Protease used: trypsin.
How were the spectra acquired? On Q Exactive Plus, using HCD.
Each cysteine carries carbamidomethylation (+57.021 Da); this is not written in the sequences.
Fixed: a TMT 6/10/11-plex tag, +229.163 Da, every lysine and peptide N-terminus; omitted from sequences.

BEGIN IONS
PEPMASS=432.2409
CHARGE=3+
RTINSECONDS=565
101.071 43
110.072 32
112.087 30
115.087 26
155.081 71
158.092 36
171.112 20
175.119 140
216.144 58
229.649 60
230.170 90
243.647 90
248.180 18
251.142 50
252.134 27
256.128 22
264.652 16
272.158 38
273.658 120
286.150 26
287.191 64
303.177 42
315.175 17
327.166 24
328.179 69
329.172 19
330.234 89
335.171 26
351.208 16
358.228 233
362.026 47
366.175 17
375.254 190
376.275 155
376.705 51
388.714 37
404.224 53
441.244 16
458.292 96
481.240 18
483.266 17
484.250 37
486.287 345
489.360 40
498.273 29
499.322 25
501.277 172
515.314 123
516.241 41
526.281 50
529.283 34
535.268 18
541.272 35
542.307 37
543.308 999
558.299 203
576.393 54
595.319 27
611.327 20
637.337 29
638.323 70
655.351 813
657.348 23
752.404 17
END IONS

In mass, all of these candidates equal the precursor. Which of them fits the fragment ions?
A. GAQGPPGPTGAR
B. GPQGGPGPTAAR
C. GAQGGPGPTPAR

Option A: GAQGPPGPTGAR.

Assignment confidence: 99%
Assignments: 175.119 -> y1, 303.177 -> y3, 404.224 -> y4, 501.277 -> y5, 251.142 -> y5++, 558.299 -> y6, 655.351 -> y7, 328.179 -> y7++, 752.404 -> y8, 376.705 -> y8++, 287.191 -> b1, 358.228 -> b2, 486.287 -> b3, 543.308 -> b4, 158.092 -> y1-NH3, 286.150 -> y3-NH3, 483.266 -> y5-H2O, 484.250 -> y5-NH3, 541.272 -> y6-NH3, 637.337 -> y7-H2O, 638.323 -> y7-NH3, 526.281 -> b4-NH3, 330.234 -> a2, 458.292 -> a3, 515.314 -> a4, 155.081 -> internal GP, 252.134 -> internal GPP, 256.128 -> internal GPT, 327.166 -> internal PTGA, 481.240 -> internal PGPTGA, 101.071 -> imm Q, 112.087 -> imm R-NH3, 230.170 -> intact tag